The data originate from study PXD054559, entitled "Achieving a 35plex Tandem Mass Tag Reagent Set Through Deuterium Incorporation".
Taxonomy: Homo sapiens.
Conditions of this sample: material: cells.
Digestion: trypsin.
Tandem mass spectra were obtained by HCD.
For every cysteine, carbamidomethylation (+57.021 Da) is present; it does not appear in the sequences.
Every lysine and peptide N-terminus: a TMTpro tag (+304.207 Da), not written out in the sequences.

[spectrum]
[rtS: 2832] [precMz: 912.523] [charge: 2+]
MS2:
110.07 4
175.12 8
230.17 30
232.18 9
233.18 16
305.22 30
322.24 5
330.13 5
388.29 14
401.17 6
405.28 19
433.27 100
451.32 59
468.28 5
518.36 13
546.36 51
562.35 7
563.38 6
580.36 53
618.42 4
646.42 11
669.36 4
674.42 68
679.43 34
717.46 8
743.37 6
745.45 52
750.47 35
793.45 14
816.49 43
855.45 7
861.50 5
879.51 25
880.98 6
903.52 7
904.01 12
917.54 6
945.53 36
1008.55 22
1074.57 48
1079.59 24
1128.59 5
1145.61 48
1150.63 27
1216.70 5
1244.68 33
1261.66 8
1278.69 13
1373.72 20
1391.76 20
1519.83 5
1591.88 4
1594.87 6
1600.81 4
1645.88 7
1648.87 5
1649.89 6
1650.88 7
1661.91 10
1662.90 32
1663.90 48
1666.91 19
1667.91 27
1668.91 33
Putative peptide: QLQAAEEAVEK
Confidence: 99%
Chemical formula: C67[13C]14H136N16[15N]4O26; Monoisotopic mass: 1823.0286 Da; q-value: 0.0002; From protein: FYVE and coiled-coil domain-containing protein 1 (FYCO1, Q9BQS8); Protein positions: 1038-1048; Measured neutral mass: 1823.031 Da; Order not fixed by the main ion series: none
Peak identities: 451.32 = y1 | 580.36 = y2 | 679.43 = y3 | 750.47 = y4 | 879.51 = y5 | 1008.55 = y6 | 1079.59 = y7 | 1150.63 = y8 | 1278.69 = y9 | 1391.76 = y10 | 433.27 = b1 | 546.36 = b2 | 674.42 = b3 | 745.45 = b4 | 816.49 = b5 | 945.53 = b6 | 1074.57 = b7 | 1145.61 = b8 | 1244.68 = b9 | 1373.72 = b10 | 562.35 = y2-H2O | 861.50 = y5-H2O | 1261.66 = y9-NH3 | 1128.59 = b8-NH3 | 405.28 = a1 | 518.36 = a2 | 646.42 = a3 | 717.46 = a4 | 917.54 = a6 | 903.52 = prec-H2O++ | 904.01 = prec-NH3++ | 330.13 = internal AEE | 401.17 = internal AAEE | 305.22 = tag ion